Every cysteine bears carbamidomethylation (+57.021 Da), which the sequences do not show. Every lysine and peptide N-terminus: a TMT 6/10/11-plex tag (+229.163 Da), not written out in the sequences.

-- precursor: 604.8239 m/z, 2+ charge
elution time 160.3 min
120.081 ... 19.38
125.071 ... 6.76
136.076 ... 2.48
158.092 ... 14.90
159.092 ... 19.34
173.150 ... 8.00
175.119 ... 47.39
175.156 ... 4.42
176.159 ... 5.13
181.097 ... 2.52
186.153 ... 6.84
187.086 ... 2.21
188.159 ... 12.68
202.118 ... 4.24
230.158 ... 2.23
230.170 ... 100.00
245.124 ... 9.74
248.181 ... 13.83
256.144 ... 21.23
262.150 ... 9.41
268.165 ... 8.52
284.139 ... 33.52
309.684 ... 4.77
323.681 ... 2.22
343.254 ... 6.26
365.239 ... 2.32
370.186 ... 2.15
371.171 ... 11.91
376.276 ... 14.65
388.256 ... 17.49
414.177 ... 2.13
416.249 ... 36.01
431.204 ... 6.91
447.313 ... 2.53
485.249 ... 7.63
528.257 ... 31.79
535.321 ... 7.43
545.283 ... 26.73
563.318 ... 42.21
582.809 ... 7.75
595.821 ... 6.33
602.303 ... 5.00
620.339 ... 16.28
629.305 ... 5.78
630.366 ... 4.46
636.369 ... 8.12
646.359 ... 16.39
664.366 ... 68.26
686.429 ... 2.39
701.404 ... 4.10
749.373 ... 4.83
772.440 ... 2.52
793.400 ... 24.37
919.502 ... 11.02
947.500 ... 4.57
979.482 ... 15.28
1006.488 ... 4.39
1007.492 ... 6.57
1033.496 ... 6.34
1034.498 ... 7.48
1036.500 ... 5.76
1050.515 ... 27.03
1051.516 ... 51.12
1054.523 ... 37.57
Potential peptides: {"WFTPWSR": 0.95}
Molecular formula: C57[13C]4H82N13[15N]O12; Theoretical neutral mass: 1207.6341 Da; Error: -0.7 ppm; Matched intensity: 64%; Organism: Homo sapiens; Measured neutral mass: 1207.633 Da
Identified fragments: 120.081 (imm(F)) | 158.092 (y1-NH3) | 159.092 (imm(W)) | 175.119 (y1) | 230.170 (tag ion) | 245.124 (y2-NH3) | 256.144 (internal-PW-CO) | 262.150 (y2) | 284.139 (internal-PW) | 371.171 (internal-PWS) | 388.256 (a1) | 416.249 (b1) | 431.204 (y3-NH3) | 528.257 (y4-NH3) | 535.321 (a2) | 545.283 (y4) | 563.318 (b2) | 595.821 (precursor-H2O²⁺) | 629.305 (y5-NH3) | 636.369 (a3) | 646.359 (b3-H2O) | 664.366 (b3) | 793.400 (y6) | 919.502 (a5) | 947.500 (b5)

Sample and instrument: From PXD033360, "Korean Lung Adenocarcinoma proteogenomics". This sample is of Homo sapiens origin. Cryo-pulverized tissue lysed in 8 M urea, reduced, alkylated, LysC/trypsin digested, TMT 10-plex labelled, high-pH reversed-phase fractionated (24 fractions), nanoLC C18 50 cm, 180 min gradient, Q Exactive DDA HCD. The enzyme used for digestion was trypsin. Spectra were recorded on Q Exactive using HCD fragmentation.